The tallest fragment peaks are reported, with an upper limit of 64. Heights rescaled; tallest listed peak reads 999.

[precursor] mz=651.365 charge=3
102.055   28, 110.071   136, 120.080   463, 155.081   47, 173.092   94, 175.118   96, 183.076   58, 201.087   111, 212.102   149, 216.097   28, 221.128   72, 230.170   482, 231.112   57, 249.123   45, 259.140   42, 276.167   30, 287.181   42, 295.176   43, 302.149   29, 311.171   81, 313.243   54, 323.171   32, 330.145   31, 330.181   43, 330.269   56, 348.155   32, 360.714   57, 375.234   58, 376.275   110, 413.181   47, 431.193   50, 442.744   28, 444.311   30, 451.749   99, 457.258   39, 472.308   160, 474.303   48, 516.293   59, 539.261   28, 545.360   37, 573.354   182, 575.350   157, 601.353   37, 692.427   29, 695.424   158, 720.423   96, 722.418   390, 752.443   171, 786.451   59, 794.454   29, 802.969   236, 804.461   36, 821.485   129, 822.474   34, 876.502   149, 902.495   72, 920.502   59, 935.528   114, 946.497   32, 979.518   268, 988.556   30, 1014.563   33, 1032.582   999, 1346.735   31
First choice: EAFTNK(tmt)PNVFTVVTR 0.99
Formula: C86[13C]4H143N22[15N]O25
Intensity explained: 79%
Bond coverage: 13 of 14
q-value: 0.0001
Neutral mass: 1951.073 Da
Order not shown by the fragments: E1-A2
Identified fragments: 1032.582 y9 | 230.170 whole tag | 120.080 immonium F | 722.418 y6 | 802.969 y12 2+ | 573.354 internal TNK(tmt) | 752.443 y11 2+ | 472.308 internal NK(tmt) | 695.424 y10 2+ | 575.350 y5 | 876.502 y13 2+ | 212.102 internal PN | 821.485 y7 | 935.528 y8 | 201.087 b2 | 451.749 b6-H2O 2+ | 175.118 y1 | 720.423 internal FTNK(tmt) | 173.092 a2 | 311.171 internal PNV | 902.495 b6-H2O | 221.128 internal FT-CO | 920.502 b6 | 375.234 y3 | 183.076 b2-H2O | 231.112 internal FT-H2O | 431.193 b4-H2O | 474.303 y4 | 249.123 internal FT | 259.140 y2-NH3 | 804.461 y7-NH3 | 1014.563 y9-H2O | 348.155 b3 | 330.145 b3-H2O | 444.311 internal NK(tmt)-CO | 276.167 y2 | 794.454 y12-NH3 2+ | 216.097 internal TN | 102.055 a1

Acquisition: In terms of species, the sample is from Felis catus. The sample: material: kidney medulla. Enzyme: trypsin. The mass spectrometer was Orbitrap Fusion Lumos.